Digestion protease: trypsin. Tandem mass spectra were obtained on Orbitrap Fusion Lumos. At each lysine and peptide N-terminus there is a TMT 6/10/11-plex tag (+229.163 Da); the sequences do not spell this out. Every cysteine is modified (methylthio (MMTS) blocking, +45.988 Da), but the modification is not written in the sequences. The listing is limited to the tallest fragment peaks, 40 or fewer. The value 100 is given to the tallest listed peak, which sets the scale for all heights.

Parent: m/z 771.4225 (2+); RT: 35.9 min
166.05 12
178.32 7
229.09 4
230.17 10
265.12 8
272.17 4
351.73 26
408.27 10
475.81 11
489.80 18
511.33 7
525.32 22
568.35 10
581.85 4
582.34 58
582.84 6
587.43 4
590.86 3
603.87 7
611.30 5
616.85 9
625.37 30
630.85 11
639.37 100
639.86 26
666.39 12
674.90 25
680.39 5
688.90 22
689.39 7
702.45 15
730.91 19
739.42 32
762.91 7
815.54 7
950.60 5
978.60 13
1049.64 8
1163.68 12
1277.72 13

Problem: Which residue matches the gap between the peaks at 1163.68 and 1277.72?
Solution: The difference is 114.04, which corresponds to asparagine (N), residue mass 114.04.

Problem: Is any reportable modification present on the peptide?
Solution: Yes, it is modified: oxidation on M9.

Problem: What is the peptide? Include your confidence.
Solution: KDLYANNVM[+15.9949], probability 0.99

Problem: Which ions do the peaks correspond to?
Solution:
639.37	b7 2+
582.34	b6 2+
739.42	prec-CH4SO 2+
688.90	b8 2+
525.32	b5 2+
489.80	b4 2+
702.45	b2
1277.72	b7
978.60	b4
1163.68	b6
166.05	y1
630.85	b7-NH3 2+
230.17	tag ion
1049.64	b5
265.12	y2
762.91	prec-NH3 2+
815.54	b3
950.60	a4
680.39	b8-NH3 2+
587.43	b1
229.09	internal-NN

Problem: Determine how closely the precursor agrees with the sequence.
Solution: A theoretical m/z of 771.4235 puts the error at -1.3 ppm.

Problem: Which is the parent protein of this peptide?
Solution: Actin, alpha skeletal muscle (Acta1, P68134), residues 293 to 301.

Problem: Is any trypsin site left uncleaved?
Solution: 1: after K1.

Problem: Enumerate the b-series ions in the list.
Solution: b1, b2, b3, b4, b5, b6, b7 and b8.